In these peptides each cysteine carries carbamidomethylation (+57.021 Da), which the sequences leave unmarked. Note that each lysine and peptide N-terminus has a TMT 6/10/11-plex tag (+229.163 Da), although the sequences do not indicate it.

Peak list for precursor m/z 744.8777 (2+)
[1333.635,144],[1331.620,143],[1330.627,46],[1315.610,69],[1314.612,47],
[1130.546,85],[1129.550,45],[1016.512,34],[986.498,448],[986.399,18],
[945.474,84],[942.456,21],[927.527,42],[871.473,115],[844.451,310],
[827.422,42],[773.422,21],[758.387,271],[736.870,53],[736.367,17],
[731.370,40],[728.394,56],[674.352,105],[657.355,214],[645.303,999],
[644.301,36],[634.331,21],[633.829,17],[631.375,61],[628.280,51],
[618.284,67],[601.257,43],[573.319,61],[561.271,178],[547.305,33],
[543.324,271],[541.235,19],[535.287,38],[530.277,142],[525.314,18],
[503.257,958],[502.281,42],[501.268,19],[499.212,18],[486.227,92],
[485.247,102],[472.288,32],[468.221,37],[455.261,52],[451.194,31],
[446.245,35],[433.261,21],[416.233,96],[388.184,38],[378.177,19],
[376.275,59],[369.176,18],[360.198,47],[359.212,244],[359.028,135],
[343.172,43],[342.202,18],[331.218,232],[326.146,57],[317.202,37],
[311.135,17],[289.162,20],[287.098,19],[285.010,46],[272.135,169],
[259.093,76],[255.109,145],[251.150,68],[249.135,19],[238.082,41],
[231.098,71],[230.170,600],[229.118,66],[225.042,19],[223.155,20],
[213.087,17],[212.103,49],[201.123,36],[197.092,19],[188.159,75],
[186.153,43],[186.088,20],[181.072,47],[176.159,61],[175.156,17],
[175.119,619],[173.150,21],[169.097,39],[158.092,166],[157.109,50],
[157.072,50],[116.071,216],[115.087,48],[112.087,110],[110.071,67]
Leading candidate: EGNDILDE(+14.02)ANR
Estimated probability: 0.90
Alternative assignments: none
Theoretical neutral mass: 1487.7419 Da; Bond coverage: 10 of 10; Order taken from the database: none
Ions assigned:
* 112.087 = imm R-NH3
* 157.109 = y1-H2O
* 158.092 = y1-NH3
* 175.119 = y1
* 186.088 = int. AN
* 201.123 = int. DI-CO
* 229.118 = int. DI
* 230.170 = whole tag
* 231.098 = int. DE(+14.02)-CO
* 259.093 = int. DE(+14.02)
* 272.135 = y2-NH3
* 287.098 = int. GND
* 289.162 = y2
* 331.218 = a1
* 342.202 = int. DIL
* 343.172 = y3-NH3
* 359.212 = b1
* 360.198 = y3
* 416.233 = b2
* 485.247 = y4-H2O
* 486.227 = y4-NH3
* 502.281 = a3
* 503.257 = y4
* 530.277 = b3
* 601.257 = y5-NH3
* 618.284 = y5
* 628.280 = b4-NH3
* 645.303 = b4
* 731.370 = y6
* 736.367 = precursor-NH3++
* 758.387 = b5
* 827.422 = y7-NH3
* 844.451 = y7
* 871.473 = b6
* 942.456 = y8-NH3
* 986.498 = b7
* 1129.550 = b8
* 1130.546 = y10

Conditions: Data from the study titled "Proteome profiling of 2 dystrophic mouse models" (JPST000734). Taxon: Mus musculus. Enzyme used for proteolysis: trypsin. Note that the data were acquired on Q Exactive with HCD fragmentation.